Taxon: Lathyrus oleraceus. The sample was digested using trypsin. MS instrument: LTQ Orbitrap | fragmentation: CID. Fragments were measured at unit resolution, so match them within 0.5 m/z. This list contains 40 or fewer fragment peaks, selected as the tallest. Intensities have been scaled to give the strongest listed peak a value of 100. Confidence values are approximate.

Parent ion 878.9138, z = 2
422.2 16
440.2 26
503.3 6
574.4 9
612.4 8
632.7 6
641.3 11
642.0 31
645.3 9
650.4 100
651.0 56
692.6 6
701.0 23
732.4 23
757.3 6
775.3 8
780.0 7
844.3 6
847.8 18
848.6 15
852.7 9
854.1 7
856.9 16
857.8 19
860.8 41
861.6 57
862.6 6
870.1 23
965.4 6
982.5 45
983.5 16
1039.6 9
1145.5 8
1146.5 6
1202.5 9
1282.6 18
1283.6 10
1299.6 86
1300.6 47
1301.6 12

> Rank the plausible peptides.
(pyro)-QSGTTPGYSYSAANKNK, 99%

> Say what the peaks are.
* 440.2 = b5-H2O
* 503.3 = y4
* 574.4 = y5
* 612.4 = b7
* 641.3 = y12-H2O^2+
* 645.3 = y6
* 650.4 = y12^2+
* 701.0 = y13^2+
* 732.4 = y7
* 757.3 = b8-H2O
* 775.3 = b8
* 780.0 = y15^2+
* 844.3 = b9-H2O
* 870.1 = prec-H2O^2+
* 965.4 = y9-NH3
* 982.5 = y9
* 983.5 = y9 iso1
* 1145.5 = y10
* 1146.5 = y10 iso1
* 1202.5 = y11
* 1282.6 = y12-NH3
* 1283.6 = y12-NH3 iso1
* 1299.6 = y12
* 1300.6 = y12 iso1

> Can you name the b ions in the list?
b7 and b8.

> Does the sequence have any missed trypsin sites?
n = 1; after K15.